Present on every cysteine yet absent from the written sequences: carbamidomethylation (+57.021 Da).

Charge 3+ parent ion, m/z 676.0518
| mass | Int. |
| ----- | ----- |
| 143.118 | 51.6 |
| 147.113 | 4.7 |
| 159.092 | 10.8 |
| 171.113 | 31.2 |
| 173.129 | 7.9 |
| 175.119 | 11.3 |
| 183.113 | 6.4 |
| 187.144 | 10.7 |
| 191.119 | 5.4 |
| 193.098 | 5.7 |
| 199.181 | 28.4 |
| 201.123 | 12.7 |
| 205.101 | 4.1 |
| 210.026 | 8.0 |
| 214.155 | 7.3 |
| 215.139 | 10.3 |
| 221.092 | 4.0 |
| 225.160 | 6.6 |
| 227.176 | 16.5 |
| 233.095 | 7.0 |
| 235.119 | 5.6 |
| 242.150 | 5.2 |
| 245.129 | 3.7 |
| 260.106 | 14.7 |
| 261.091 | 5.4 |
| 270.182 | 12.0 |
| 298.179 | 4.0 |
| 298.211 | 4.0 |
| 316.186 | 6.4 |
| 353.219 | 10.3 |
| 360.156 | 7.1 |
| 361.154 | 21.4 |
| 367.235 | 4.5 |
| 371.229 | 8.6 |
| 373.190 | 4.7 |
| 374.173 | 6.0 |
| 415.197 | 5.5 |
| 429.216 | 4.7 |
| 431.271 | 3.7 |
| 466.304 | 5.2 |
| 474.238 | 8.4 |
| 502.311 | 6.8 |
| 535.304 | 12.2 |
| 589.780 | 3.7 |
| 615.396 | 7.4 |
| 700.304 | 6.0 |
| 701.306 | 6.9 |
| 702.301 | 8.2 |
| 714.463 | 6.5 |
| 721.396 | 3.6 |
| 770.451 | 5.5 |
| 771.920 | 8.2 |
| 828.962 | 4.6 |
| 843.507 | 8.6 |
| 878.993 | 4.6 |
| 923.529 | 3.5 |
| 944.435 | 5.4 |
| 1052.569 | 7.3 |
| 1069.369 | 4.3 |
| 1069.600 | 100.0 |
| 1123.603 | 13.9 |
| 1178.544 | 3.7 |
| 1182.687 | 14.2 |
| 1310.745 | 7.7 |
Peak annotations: a2 (143.12) | b2 (171.11) | VT-CO internal (173.13) | y1 (175.12) | VT-H2O internal (183.11) | TL-CO internal (187.14) | VT internal (201.12) | TM-CO internal (205.10) | QL-CO internal (214.16) | TL internal (215.14) | TM internal (233.10) | QL internal (242.15) | MQ internal (260.11) | b3 (270.18) | TLT-H2O internal (298.18) | TLT internal (316.19) | b4-H2O (353.22) | TMQ internal (361.15) | b4 (371.23) | MQL internal (373.19) | y3 (431.27) | b5-H2O (466.30) | LTMQ internal (474.24) | y4 (502.31) | y9 2+ (535.30) | y5 (615.40) | y6 (714.46) | y12 2+ (721.40) | y13 2+ (771.92) | y7 (843.51) | y15 2+ (878.99) | y9-NH3 (1052.57) | y9 (1069.60) | y10 (1182.69) | y11 (1310.75)
Best candidate: GIVTLTMQLPEEVLAQKR
Est. probability: 99%
Calculated monoisotopic mass: 2025.1292 Da
Backbone bonds with an ion: 14 of 17
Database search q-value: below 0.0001
Protein: Large ribosomal subunit protein uL29m (LtaPh_0402500, A0A640K7U3)
Location: 169-186
Taxon: Leishmania tarentolae
Precursor neutral mass: 2025.134 Da

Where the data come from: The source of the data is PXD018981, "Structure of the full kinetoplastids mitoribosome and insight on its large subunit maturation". Species in the dataset: Leishmania tarentolae and Trypanosoma cruzi cruzi. enzyme=trypsin. Mass spectrometer: Q Exactive. Fragmentation method: HCD.